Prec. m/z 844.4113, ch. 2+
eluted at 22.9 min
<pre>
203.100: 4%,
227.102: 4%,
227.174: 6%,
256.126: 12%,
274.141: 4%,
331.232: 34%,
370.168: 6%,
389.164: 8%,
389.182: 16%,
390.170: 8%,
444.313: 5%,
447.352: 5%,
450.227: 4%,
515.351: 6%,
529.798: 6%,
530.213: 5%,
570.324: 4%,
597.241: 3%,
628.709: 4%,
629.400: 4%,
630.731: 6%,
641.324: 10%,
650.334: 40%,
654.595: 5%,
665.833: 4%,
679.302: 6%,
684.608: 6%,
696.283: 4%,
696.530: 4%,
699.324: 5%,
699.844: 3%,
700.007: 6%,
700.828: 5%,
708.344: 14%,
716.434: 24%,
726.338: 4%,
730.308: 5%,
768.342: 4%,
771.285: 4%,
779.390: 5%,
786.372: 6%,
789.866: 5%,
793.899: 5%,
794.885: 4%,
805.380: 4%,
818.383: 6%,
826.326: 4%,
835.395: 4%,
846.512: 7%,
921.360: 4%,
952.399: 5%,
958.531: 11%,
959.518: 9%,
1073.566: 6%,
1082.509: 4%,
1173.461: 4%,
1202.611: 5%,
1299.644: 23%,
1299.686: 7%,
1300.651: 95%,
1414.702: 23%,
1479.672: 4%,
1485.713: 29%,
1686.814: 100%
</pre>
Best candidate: TTAN[Deamidated]PEDNQSNAILAK (confident)
Modified residues: deamidation on N4; Formula: C69H114N20O29; Calculated mass: 1686.8061 Da; Mass error: +1.2 ppm; Share of listed intensity explained: 40%; Bond coverage: 12 of 15; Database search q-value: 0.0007; Protein: TonB-dependent outer membrane channel HutA (hutA, A0A0H3CA06); Residues: 244-259; Species: Caulobacter vibrioides; Observed mass: 1686.808 Da
Annotation:
- y3, 331.232
- y4, 444.313
- y5, 515.351
- y6, 629.400
- y7, 716.434
- y9, 958.531
- y10, 1073.566
- y11, 1202.611
- y12, 1299.644
- y12++, 650.334
- y13, 1414.702
- y14, 1485.713
- y15++, 793.899
- b2, 203.100
- b3, 274.141
- b4, 389.164
- b11, 1173.461
- y12-H2O++, 641.324
- y13-NH3++, 699.324
- b3-H2O, 256.126
- b6-H2O, 597.241
- b8-H2O, 826.326
- prec-H2O++, 835.395

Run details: The sample derives from Caulobacter vibrioides NA1000. Conditions of this sample: strain: NA1000; medium: PYE. Cleaved with trypsin. Measured on timsTOF Pro.